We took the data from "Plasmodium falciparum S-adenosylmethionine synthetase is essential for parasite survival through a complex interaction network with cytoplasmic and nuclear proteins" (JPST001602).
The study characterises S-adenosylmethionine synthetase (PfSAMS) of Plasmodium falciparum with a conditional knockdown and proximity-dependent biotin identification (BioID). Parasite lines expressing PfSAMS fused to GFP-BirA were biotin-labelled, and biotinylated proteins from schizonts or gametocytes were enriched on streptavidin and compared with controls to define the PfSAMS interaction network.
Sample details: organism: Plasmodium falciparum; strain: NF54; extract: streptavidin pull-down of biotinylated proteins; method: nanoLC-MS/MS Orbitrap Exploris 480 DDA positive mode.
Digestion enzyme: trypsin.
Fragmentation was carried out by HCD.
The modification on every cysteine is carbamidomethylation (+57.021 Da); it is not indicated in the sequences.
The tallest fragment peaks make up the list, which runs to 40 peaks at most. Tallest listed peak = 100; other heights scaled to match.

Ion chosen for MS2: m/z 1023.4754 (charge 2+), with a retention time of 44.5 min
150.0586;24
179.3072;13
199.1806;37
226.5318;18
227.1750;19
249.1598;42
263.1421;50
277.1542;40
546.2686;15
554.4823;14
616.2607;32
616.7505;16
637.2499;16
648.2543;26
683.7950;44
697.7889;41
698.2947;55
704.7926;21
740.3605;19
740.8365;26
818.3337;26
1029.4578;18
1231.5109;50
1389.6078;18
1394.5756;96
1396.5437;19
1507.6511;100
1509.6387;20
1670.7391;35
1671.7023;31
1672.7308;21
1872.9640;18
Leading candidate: VGDIEFHACSDYIYLLM
Confidence: very likely
Competing matches: n/a
Modifications: only the fixed ones; Elemental formula: C93H136N20O28S2; Calculated mass: 2044.9274 Da; Error: +4.3 ppm; Backbone bonds with an ion: 7 of 16; Observed mass: 2044.936 Da; Specificity: one end was not made by the enzyme; Order not shown by the fragments: V1-C9, S10-D11
Fragment matches:
y1: 150.06
LL-CO internal: 199.18
LL internal: 227.18
YI-CO internal: 249.16
y2: 263.14
YI internal: 277.15
b11 2+: 616.26
b12 2+: 697.79
b12 2+ iso1: 698.29
b9: 1029.46
b11: 1231.51
b12: 1394.58
b13: 1507.65
b14: 1670.74